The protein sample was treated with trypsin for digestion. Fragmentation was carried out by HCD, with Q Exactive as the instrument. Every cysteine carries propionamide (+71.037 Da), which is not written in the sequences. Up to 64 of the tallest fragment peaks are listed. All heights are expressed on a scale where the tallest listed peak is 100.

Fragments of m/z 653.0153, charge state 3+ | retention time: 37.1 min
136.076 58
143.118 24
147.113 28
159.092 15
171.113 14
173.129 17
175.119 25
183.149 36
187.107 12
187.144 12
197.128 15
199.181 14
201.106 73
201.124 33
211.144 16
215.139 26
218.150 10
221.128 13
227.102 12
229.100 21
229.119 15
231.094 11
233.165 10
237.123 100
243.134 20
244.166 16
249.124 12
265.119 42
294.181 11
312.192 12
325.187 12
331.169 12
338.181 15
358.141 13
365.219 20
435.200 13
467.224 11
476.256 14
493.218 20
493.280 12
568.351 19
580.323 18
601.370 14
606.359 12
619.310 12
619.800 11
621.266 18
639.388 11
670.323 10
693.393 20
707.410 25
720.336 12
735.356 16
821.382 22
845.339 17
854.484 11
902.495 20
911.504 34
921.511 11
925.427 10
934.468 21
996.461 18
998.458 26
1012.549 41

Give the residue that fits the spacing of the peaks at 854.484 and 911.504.
Observed 57.020, residue mass 57.021, matched to glycine (G).

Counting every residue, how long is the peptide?
17 amino acid residues.

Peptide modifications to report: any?
No, none.

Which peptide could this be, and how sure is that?
TYLDIEPITGFTLQFAK
Match confidence: 0.99

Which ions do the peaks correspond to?
136.076 (imm. Y), 147.113 (y1), 201.124 (y2-NH3), 218.150 (y2), 237.123 (a2), 265.119 (b2), 294.181 (int(PIT-H2O)), 312.192 (int(PIT)), 365.219 (y3), 493.280 (y4), 606.359 (y5), 707.410 (y6), 735.356 (b6), 854.484 (y7), 911.504 (y8), 1012.549 (y9)

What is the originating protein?
Platelet glycoprotein 4 (CD36, P16671), residues 369 to 385.